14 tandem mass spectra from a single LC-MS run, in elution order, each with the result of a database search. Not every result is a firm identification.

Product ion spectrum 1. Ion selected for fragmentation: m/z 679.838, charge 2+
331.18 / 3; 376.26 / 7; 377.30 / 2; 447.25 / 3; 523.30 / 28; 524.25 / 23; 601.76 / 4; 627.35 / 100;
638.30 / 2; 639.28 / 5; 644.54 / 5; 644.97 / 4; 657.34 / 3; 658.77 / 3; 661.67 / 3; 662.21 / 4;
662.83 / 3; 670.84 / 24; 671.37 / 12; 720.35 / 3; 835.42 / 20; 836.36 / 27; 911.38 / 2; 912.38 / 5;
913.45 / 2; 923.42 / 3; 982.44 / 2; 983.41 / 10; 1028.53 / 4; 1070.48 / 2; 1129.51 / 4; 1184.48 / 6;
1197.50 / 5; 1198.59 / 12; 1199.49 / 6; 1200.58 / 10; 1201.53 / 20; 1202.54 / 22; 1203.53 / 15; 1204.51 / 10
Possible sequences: {"[+304.2071]-AAGSEDSFNR via the M+1 peak": "moderate"}
Measured neutral mass: 1357.661 Da (M+1 peak)
What each peak is: b1 (376.26), b1+i (377.30), b2 (447.25), y4 (523.30), y5 (638.30), b5 (720.35), b6 (835.42), y7-H2O (836.36), y8 (911.38), y9 (982.44)

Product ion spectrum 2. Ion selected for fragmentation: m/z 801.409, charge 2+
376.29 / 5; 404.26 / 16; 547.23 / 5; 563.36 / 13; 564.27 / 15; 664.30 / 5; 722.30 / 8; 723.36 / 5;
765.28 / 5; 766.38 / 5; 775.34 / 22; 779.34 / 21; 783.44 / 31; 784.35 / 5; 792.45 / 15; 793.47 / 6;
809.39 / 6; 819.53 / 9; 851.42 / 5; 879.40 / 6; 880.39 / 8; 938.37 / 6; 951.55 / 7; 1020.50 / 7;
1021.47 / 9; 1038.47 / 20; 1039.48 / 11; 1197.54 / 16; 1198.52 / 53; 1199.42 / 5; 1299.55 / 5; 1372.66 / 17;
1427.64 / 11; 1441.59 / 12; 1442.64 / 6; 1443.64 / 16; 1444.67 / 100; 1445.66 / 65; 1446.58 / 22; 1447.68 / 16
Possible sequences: {"[+304.2071]-VC[+57.0215]SAAGSTPYQR via the M+1 peak": "very high"}
Modified residues: a TMTpro tag on the N-terminus and carbamidomethylation on C2
Monoisotopic mass: 1599.8000 Da
Share of listed intensity explained: 25%
Measured neutral mass: 1600.803 Da (M+1 peak)
What each peak is: a1 (376.29), b1 (404.26), b2-NH3 (547.23), y4 (563.36), b2 (564.27), y5 (664.30), b4 (722.30), a5 (765.28), b5-H2O (775.34), y8 (879.40), b8-NH3 (1021.47), b8 (1038.47), b8+i (1039.48), y11 (1197.54)

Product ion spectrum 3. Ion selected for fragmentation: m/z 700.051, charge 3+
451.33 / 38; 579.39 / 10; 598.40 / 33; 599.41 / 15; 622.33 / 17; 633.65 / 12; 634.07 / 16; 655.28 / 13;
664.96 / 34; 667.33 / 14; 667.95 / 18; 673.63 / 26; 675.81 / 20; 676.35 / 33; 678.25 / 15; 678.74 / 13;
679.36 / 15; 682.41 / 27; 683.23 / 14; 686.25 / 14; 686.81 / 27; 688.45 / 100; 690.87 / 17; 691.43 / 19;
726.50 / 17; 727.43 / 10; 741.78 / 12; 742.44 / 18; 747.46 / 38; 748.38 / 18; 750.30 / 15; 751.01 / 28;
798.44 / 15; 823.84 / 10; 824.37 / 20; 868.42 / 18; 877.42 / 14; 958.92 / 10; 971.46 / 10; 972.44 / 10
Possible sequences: {"[+304.2071]-GHFTPLNGNEQFK[+304.2071] via the M+1 peak": "very high"}
Modified residues: a TMTpro tag on the N-terminus and a TMTpro tag on K13
Monoisotopic mass: 2096.1300 Da
Share of listed intensity explained: 26%
Measured neutral mass: 2097.131 Da (M+1 peak)
What each peak is: y1 (451.33), y2 (598.40), y2+i (599.41), y9^2 (676.35), y3 or y10^2 (726.50), b4 (747.46), b4+i (748.38), y12^2 (868.42)

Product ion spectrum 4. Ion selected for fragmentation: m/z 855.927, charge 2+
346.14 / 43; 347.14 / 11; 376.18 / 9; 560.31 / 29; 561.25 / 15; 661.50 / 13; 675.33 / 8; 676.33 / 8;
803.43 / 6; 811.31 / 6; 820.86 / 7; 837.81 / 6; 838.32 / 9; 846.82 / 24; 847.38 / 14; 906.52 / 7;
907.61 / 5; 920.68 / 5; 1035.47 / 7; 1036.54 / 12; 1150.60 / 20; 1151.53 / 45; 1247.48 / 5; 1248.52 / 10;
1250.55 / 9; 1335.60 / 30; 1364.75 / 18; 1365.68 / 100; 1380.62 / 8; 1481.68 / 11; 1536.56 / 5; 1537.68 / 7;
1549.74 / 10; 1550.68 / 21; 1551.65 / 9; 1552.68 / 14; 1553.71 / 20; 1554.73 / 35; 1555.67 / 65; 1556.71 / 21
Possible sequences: {"[+304.2071]-ASGSWLEDVDGNR via the M+1 peak": "very high"}
Modified residues: a TMTpro tag on the N-terminus
Monoisotopic mass: 1708.8341 Da
Share of listed intensity explained: 23%
Measured neutral mass: 1709.839 Da (M+1 peak)
What each peak is: y3 (346.14), b1 (376.18), y5 (560.31), y6 (675.33), p-NH3^2 (847.38), b6 (906.52), b6+i (907.61), b7 (1035.47), b8 (1150.60), y11 (1247.48), b10 (1364.75)

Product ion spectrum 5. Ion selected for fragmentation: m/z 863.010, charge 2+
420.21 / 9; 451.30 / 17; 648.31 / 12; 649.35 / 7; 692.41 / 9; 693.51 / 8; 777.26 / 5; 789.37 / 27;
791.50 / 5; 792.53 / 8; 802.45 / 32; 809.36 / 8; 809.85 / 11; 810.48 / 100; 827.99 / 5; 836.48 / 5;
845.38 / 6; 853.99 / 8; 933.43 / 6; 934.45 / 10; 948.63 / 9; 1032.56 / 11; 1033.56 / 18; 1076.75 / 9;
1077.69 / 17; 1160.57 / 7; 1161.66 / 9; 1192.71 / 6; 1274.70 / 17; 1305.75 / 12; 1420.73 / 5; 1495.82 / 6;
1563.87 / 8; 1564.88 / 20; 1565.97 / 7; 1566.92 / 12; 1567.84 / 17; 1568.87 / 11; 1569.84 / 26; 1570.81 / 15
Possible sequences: {"[+304.2071]-DLDEGVVQLK[+304.2071] via the M+1 peak": "low", "[+304.2071]-DLDEGVVQ[+0.9840]LK[+304.2071]": "very low"}
Either deamidation, or the instrument picked a heavier isotope.
Measured neutral mass: 1724.005 Da (M+1 peak)
What each peak is for the first candidate: b1 (420.21), y1 (451.30), b3 (648.31), y3 (692.41), b4 (777.26), y4 (791.50), b6 (933.43), b7 (1032.56), y7 (1076.75), b8 (1160.57)

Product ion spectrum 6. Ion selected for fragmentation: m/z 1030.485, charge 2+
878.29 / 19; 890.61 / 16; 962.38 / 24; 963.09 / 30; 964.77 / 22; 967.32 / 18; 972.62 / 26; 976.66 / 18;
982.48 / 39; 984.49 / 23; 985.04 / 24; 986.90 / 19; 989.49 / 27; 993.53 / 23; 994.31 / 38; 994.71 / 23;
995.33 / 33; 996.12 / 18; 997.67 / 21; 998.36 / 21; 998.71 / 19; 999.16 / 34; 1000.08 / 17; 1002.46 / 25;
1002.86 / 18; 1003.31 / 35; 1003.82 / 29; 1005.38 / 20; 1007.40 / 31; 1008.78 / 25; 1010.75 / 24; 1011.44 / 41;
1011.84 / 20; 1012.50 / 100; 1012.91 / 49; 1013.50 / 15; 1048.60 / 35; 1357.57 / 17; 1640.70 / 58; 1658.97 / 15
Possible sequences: {"[+304.2071]-DPADFTDDDFDAAIAR via the M+1 peak": "low"}
Measured neutral mass: 2058.955 Da (M+1 peak)
What each peak is: y8 (878.29), y9 (993.53), b7-H2O (1048.60)

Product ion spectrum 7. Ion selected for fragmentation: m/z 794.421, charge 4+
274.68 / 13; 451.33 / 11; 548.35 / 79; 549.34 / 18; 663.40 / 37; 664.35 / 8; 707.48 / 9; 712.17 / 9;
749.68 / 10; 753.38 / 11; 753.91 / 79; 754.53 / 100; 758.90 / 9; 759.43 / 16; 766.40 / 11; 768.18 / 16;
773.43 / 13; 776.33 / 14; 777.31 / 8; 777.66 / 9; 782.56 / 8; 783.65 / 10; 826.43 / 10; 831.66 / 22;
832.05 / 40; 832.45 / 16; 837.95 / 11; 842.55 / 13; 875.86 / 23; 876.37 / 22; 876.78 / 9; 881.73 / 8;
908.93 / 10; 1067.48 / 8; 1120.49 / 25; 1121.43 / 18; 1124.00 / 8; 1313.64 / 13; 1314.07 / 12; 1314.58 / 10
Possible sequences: {"[+304.2071]-FSDYAWK[+304.2071]PSADQELTYDPK[+304.2071] via the M+1 peak": "high"}
Modified residues: a TMTpro tag on the N-terminus, a TMTpro tag on K7 and a TMTpro tag on K19
Monoisotopic mass: 3172.6539 Da
Share of listed intensity explained: 38%
Measured neutral mass: 3173.655 Da (M+1 peak)
What each peak is: y2^2 (274.68), y1 (451.33), y2 (548.35), y2+i (549.34), y3 (663.40), y3+i (664.35), b7^2 (753.91), y4 (826.43), b10^2 (881.73), b13^2 (1067.48), b14^2 (1124.00), b17^2 (1313.64)

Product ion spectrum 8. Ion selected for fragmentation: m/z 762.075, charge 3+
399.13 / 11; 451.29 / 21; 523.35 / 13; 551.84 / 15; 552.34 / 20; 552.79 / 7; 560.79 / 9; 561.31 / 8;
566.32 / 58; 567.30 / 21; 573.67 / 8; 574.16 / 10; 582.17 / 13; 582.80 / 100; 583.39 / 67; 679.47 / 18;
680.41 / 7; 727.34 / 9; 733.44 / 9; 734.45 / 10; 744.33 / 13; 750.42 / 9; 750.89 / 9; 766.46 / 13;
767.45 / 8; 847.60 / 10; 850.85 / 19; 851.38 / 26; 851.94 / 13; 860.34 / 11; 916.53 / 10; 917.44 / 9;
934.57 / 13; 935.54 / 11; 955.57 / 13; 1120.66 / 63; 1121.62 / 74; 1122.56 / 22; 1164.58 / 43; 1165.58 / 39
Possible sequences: {"[+304.2071]-FAPLNSWPDN[+0.9840]ASLDK[+304.2071]": "high"}
Modified residues: a TMTpro tag on the N-terminus, deamidation on N10 and a TMTpro tag on K15
Monoisotopic mass: 2283.2032 Da
Share of listed intensity explained: 55%
Measured neutral mass: 2283.203 Da
What each peak is: y1 (451.29), b2 (523.35), b7-H2O^2 (551.84), b7^2 (560.79), y2 (566.32), y2+i (567.30), y8^2 (582.80), y3 (679.47), y3+i (680.41), b4 (733.44), b11-H2O^2 (750.89), y4 (766.46), b5 (847.60), b6-H2O (916.53), b6 (934.57), b7 (1120.66), y8 (1164.58), y8+i (1165.58)

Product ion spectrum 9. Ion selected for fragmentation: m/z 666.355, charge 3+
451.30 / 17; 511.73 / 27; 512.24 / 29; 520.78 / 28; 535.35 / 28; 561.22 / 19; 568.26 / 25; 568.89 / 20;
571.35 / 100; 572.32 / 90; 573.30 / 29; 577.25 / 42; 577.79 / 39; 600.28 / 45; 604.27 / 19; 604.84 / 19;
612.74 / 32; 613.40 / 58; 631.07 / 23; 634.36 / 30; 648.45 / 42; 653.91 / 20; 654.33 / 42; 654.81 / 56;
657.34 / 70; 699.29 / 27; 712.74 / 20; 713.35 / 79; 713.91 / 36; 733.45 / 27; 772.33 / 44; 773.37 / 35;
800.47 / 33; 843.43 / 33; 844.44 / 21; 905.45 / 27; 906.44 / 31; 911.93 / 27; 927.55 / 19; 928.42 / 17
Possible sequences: {"[+304.2071]-LSEVGDYQDLPIWR via the M+2 peak": "low"}
Measured neutral mass: 1996.043 Da (M+2 peak)
What each peak is: y4 (571.35), b3 (634.36), b10^2 (713.35), b4 (733.45), b6 (905.45), y7 (927.55)

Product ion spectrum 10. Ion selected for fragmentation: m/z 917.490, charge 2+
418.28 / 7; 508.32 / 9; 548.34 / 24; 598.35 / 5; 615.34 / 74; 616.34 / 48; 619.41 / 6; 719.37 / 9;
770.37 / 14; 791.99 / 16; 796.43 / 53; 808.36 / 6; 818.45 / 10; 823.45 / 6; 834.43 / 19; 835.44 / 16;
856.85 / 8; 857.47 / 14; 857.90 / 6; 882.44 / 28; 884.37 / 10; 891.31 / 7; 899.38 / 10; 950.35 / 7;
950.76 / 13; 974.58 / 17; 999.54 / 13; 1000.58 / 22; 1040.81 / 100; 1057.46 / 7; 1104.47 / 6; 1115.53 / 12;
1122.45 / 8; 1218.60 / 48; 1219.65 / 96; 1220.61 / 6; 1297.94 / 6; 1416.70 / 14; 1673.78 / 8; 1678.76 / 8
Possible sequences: {"[+304.2071]-LWDDGVIDPLETR via the M+1 peak": "moderate"}
Measured neutral mass: 1832.965 Da (M+1 peak)
What each peak is: b1 (418.28), y5-NH3 (598.35), y5 (615.34), b3 (719.37), b4 (834.43), b5 (891.31), y9 (999.54), b8 (1218.60)

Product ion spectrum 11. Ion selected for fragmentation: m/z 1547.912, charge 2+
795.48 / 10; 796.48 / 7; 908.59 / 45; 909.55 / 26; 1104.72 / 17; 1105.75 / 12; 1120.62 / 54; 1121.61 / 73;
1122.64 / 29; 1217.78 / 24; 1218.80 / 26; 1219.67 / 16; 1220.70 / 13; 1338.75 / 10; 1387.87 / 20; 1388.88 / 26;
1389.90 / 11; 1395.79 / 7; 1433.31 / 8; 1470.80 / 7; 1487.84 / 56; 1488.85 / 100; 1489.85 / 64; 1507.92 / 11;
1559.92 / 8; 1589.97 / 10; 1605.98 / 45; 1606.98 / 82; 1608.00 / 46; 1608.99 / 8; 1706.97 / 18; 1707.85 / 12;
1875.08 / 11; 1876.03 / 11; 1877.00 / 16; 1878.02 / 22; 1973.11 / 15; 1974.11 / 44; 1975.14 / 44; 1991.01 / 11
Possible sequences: {"[+304.2071]-NGK[+304.2071]PVLGLFAPGN[+0.9840]VPVEWTGK[+304.2071] via the M+1 peak": "low", "[+304.2071]-NGK[+304.2071]PVLGLFAPGNVPVEWTGK[+304.2071] via the M+2 peak": "low"}
Either deamidation, or the instrument picked a heavier isotope.
Measured neutral mass: 3093.809 Da (M+1 peak)
What each peak is for the first candidate: y4 (795.48), b3 (908.59), b3+i (909.55), b5 (1104.72), b5+i (1105.75), y7 (1120.62), b6 (1217.78), y8 (1219.67), y8+i (1220.70), y20^2 (1338.75), b8 (1387.87), y11-H2O (1470.80), y11 (1488.85), y11+i (1489.85), y12 (1559.92), b10 (1605.98), y13 (1706.97), y13+i (1707.85), b13 (1875.08), b13+i (1876.03), y15 (1877.00), y15+i (1878.02), y16-NH3 (1973.11), b14 (1974.11), b14+i (1975.14)

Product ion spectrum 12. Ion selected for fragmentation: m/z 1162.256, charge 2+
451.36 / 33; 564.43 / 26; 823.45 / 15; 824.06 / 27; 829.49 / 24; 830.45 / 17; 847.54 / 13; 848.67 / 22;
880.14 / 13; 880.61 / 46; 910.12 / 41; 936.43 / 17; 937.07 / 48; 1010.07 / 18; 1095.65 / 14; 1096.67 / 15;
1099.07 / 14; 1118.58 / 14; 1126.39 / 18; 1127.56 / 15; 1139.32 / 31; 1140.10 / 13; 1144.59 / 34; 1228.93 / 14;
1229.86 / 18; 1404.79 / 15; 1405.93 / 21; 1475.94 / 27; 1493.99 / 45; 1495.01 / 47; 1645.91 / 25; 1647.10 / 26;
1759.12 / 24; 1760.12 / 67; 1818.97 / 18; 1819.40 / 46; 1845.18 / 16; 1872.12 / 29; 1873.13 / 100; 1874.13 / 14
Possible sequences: {"[+304.2071]-SLPARPPAPVLAGLLLK[+304.2071] via the M+2 peak": "low"}
Measured neutral mass: 2322.497 Da (M+2 peak)
What each peak is: y1 (451.36), y2 (564.43), b5 (829.49), y5 (847.54), b16^2 (936.43), y12-NH3 (1475.94)

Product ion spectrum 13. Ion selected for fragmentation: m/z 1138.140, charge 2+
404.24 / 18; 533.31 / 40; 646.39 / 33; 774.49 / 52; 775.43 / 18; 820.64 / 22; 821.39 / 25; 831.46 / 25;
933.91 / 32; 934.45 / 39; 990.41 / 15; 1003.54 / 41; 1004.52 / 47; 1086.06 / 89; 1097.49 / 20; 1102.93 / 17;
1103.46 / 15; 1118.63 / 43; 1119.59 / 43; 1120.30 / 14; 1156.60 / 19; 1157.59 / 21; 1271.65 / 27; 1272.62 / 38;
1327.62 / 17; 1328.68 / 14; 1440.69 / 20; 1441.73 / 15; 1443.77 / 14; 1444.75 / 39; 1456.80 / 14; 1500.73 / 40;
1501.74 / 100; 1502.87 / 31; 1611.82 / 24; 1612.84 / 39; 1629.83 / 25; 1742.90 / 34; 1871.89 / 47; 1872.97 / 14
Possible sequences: {"[+304.2071]-VEIQGPLDDALFEAALLR via the M+1 peak": "moderate", "[+304.2071]-VEIQ[+0.9840]GPLDDALFEAALLR": "very low"}
Either deamidation, or the instrument picked a heavier isotope.
Measured neutral mass: 2274.265 Da (M+1 peak)
What each peak is for the first candidate: b1 (404.24), b2 (533.31), b3 (646.39), b4 (774.49), b4+i (775.43), b5 (831.46), y9 (1003.54), y10 (1118.63), b8 (1156.60), b9 (1271.65), y13 (1443.77), y14 (1500.73), y15-NH3 (1611.82)

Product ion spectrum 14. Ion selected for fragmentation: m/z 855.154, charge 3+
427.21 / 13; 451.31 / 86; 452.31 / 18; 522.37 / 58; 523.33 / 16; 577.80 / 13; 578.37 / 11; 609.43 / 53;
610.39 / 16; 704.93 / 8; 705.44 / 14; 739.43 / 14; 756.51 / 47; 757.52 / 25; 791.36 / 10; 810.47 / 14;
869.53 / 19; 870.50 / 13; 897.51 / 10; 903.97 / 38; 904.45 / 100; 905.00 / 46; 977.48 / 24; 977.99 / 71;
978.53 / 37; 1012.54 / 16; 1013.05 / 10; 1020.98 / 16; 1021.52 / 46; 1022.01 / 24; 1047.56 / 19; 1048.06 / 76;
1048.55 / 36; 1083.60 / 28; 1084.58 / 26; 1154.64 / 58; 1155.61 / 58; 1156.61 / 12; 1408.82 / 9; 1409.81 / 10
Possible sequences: {"[+304.2071]-TYAVASWAPITDIIFSAK[+304.2071] via the M+1 peak": "very high"}
Modified residues: a TMTpro tag on the N-terminus and a TMTpro tag on K18
Monoisotopic mass: 2561.4391 Da
Share of listed intensity explained: 63%
Measured neutral mass: 2562.440 Da (M+1 peak)
What each peak is: y1 (451.31), y1+i (452.31), y2 (522.37), y2+i (523.33), b8^2 (577.80), y3 (609.43), y3+i (610.39), y10^2 (704.93), b4 (739.43), y4 (756.51), y4+i (757.52), b12^2 (791.36), b5 (810.47), y5 (869.53), y5+i (870.50), b6 (897.51), b14^2 (904.45), b15^2 (977.99), b16-H2O^2 or b16-NH3^2 (1012.54), b16^2 (1021.52), b17-H2O^2 (1047.56), b7 (1083.60), b8 (1154.64), y10 (1408.82)

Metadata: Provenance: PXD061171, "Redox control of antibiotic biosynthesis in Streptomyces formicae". The biological material was derived from Streptomyces formicae. The proteins were cleaved with trypsin. Fragmentation: CID; instrument: Orbitrap Eclipse. Fragments were measured at unit resolution, so match them within 0.5 m/z.